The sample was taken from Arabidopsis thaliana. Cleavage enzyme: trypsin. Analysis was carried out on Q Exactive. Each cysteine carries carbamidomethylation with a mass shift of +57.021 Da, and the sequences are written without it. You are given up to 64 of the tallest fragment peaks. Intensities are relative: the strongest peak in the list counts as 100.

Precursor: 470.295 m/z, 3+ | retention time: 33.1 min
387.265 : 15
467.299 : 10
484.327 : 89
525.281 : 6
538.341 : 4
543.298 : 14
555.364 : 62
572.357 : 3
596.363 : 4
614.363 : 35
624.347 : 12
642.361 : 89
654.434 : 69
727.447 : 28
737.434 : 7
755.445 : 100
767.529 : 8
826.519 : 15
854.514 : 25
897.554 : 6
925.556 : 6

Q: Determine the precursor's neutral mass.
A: With 1.00728 as the proton mass, (m/z − 1.00728) × 3 = 1407.863 Da.

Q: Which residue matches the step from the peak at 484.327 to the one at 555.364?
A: gap=71.037; residue=alanine (A); residue mass=71.037

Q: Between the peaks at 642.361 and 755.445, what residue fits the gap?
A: Taking the difference yields 113.084, in agreement with leucine or isoleucine (L/I), residue mass 113.084.

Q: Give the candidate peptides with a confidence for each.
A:
1) EGRLSVIVAPVLR [0.99]

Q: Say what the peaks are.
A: 755.445 b(7); 484.327 y(4); 642.361 b(6); 654.434 y(6); 555.364 y(5); 614.363 a(6); 727.447 a(7); 854.514 b(8); 826.519 a(8); 624.347 b(6)-H2O; 467.299 y(4)-NH3; 737.434 b(7)-H2O; 525.281 b(5)-H2O; 925.556 b(9); 897.554 a(9); 538.341 y(5)-NH3

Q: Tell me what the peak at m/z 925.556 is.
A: The m/z 925.556 peak is b(9), meaning the first 9 residues (EGRLSVIVA), charge 1+.